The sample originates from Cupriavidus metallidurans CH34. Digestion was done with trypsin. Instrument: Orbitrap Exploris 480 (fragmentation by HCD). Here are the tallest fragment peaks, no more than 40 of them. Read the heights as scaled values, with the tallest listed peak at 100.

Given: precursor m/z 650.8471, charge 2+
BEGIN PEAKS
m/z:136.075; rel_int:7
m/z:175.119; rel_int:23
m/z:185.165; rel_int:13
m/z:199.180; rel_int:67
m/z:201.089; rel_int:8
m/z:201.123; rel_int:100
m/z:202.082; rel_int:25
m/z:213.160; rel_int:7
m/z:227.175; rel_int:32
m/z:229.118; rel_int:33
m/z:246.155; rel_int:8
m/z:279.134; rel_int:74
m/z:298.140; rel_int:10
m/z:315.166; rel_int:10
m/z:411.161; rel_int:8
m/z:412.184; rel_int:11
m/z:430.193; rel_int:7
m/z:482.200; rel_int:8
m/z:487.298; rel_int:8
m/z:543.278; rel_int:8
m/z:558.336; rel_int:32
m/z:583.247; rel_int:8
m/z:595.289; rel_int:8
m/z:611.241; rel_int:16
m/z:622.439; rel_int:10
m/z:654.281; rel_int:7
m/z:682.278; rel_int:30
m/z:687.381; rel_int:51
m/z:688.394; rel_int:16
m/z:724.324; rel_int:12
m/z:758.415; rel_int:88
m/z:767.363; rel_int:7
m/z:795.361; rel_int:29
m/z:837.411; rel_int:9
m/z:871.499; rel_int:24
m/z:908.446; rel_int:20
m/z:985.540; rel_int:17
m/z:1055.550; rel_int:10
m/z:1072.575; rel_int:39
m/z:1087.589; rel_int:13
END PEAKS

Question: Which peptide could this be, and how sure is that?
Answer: DISNLAEAQLAR (near certain)

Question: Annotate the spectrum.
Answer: 175.119 (y(1)); 246.155 (y(2)); 487.298 (y(4)); 558.336 (y(5)); 687.381 (y(6)); 758.415 (y(7)); 871.499 (y(8)); 985.540 (y(9)); 1072.575 (y(10)); 229.118 (b(2)); 430.193 (b(4)); 543.278 (b(5)); 298.140 (b(3)-H2O); 412.184 (b(4)-H2O); 201.123 (a(2)); 201.089 (internal AE); 202.082 (internal SN); 315.166 (internal ISN)

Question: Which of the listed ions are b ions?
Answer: b2, b4 and b5.

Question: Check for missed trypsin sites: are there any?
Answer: No missed sites.